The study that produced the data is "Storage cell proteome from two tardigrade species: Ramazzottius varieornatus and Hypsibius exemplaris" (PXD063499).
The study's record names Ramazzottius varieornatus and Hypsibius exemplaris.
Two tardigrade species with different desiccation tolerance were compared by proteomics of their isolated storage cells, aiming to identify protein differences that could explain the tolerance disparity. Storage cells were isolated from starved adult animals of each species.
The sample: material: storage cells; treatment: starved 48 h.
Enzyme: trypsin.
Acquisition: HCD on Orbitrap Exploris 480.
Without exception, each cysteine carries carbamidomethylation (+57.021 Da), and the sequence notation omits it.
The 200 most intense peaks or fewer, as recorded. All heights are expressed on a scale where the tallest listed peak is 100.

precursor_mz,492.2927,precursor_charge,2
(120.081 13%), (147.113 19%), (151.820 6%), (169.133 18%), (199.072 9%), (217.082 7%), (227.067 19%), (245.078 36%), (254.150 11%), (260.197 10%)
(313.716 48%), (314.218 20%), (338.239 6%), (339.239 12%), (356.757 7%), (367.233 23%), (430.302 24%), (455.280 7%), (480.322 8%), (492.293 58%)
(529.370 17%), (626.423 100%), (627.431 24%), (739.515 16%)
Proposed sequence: EDLPVGLIK (99%)
Molecular formula: C45H78N10O14
Calculated mass: 982.5699 Da
Matched intensity: 85%
Bonds covered: 6 of 8
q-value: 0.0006
Organism: Hypsibius exemplaris
Neutral mass: 982.571 Da
Stretches of unproven order: E1-D2, G6-L7
Fragment ions: 147.113 is y_1 | 217.082 is a_2 | 227.067 is b_2-H2O | 245.078 is b_2 | 254.150 is internal PVG | 260.197 is y_2 | 313.716 is y_6(2+) | 314.218 is y_6(2+) M+1 | 367.233 is internal LPVG | 430.302 is y_4 | 480.322 is internal PVGLI | 492.293 is p(2+) | 529.370 is y_5 | 626.423 is y_6 | 627.431 is y_6 M+1 | 739.515 is y_7